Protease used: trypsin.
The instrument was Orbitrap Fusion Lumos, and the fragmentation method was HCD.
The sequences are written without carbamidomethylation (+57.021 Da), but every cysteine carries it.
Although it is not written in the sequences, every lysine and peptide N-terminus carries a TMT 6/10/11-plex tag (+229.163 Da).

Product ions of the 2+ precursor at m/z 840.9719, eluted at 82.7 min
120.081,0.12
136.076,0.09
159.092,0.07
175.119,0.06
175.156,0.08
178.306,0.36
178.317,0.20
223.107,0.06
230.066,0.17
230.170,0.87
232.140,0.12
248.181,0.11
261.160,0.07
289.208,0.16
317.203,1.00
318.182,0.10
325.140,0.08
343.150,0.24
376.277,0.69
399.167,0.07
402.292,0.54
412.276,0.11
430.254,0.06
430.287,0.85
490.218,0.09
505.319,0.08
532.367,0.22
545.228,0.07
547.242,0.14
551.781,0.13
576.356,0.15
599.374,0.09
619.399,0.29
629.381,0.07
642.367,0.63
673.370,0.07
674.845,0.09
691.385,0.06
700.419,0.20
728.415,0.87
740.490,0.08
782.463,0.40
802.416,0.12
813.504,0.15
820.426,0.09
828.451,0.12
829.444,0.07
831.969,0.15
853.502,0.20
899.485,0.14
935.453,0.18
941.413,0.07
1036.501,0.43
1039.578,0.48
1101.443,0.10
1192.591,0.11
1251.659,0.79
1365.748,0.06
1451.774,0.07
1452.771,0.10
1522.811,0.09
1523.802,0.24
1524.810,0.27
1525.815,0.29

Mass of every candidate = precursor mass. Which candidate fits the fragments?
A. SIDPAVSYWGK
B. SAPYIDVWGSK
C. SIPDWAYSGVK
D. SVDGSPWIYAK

SIPDWAYSGVK, labeled C. b and y ions matched to peaks: 6 for A, 2 for B, 12 for C and 2 for D.

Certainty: very high
Fragment annotation: 136.076 = imm. Y; 159.092 = imm. W; 230.170 = whole tag; 289.208 = a1+; 317.203 = b1+; 376.277 = y1+; 399.167 = PDW internal; 402.292 = a2+; 412.276 = b2-H2O+; 430.287 = b2+; 532.367 = y3+; 619.399 = y4+; 642.367 = b4+; 782.463 = y5+; 828.451 = b5+; 831.969 = precursor-H2O++; 853.502 = y6+; 899.485 = b6+; 1039.578 = y7+; 1251.659 = y9+